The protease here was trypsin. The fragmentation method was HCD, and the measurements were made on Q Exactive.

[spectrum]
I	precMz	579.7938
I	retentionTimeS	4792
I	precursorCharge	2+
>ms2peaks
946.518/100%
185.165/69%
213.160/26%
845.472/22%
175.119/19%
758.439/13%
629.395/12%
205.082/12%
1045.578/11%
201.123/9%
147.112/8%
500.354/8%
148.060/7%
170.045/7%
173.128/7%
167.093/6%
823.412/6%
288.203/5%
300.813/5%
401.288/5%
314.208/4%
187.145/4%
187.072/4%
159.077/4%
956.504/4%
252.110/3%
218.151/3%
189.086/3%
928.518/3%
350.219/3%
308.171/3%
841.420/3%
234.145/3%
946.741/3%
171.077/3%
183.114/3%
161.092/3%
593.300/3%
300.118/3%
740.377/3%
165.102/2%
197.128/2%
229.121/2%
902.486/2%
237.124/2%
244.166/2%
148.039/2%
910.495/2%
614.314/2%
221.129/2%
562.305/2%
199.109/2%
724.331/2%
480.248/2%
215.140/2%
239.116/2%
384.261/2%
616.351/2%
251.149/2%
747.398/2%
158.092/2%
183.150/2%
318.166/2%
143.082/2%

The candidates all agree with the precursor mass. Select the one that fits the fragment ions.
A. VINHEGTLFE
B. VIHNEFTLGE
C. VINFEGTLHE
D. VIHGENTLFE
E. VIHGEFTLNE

VIHNEFTLGE, candidate B.

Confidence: 0.99
Assigned peaks: 148.060: y1 | 185.165: a2 | 187.072: y2-H2O | 205.082: y2 | 213.160: b2 | 318.166: y3 | 350.219: b3 | 593.300: b5 | 740.377: b6 | 823.412: b7-H2O | 841.420: b7